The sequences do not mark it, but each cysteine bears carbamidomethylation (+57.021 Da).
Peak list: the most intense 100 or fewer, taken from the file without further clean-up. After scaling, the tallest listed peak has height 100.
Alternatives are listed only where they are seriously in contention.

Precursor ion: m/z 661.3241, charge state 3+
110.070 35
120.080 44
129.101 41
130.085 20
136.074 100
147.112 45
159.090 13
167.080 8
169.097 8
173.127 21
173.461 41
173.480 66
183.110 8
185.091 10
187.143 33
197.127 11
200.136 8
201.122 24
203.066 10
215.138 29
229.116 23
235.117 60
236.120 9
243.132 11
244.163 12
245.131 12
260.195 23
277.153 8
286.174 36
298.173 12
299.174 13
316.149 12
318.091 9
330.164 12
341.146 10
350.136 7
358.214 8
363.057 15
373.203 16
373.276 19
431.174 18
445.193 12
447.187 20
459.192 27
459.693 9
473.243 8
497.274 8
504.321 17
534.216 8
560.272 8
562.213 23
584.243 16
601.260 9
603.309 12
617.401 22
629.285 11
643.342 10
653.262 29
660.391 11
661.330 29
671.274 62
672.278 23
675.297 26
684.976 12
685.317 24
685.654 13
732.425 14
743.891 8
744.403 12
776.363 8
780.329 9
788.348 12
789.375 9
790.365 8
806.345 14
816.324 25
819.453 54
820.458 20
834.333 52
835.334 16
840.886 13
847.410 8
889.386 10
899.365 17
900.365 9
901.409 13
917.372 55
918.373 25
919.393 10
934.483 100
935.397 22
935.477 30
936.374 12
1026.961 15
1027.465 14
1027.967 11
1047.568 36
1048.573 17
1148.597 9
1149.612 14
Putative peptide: HPSFDSYTLDSDIMLIK
Probability: 99%
Mods: none | Cleavages seen: 13 of 16 | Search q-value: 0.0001 | Protein's organism: Labeo rohita | Measured neutral mass: 1980.950 Da
Interpreted peaks: H immonium at 110.070, F immonium at 120.080, y1-18 at 129.101, y1-17 at 130.085, Y immonium at 136.074, y1 at 147.112, internal PS-18 at 167.080, internal PS at 185.091, y3^2 at 187.143, internal TL-18 at 197.127, internal LD-28 at 201.122, internal DS at 203.066, internal TL at 215.138, internal LD at 229.116, b2 at 235.117, b2 13C at 236.120, internal IM at 245.131, y2 at 260.195, internal LDS at 316.149, internal DSD at 318.091, internal TLD at 330.164, internal IML at 358.214, y3 at 373.276, internal LDSD at 431.174, internal PSFD at 447.187, b8-18^2 at 459.192, b8-18^2 13C at 459.693, internal DIML at 473.243, y4 at 504.321, internal PSFDS at 534.216, b5 at 584.243, y5 at 617.401, b6-18 at 653.262, b6 at 671.274, b6 13C at 672.278, y6 at 732.425, a7 at 806.345, b7-18 at 816.324, y7 at 819.453, y7 13C at 820.458, b7 at 834.333, b7 13C at 835.334, b8-18 at 917.372, b8-18 13C at 918.373, y8 at 934.483, y9 at 1047.568, y9 13C at 1048.573

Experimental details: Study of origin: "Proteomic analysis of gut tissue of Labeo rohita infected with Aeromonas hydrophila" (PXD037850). The sample material stems from Labeo rohita. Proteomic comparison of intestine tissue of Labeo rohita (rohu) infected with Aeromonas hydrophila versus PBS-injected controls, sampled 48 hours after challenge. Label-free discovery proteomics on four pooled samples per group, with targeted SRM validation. Experimental condition: material: intestine tissue; treatment: vehicle (PBS injection); time: 48 hours post infection. Proteolysis: trypsin. The peptide ions were fragmented by HCD; the mass spectrometer was Orbitrap Fusion.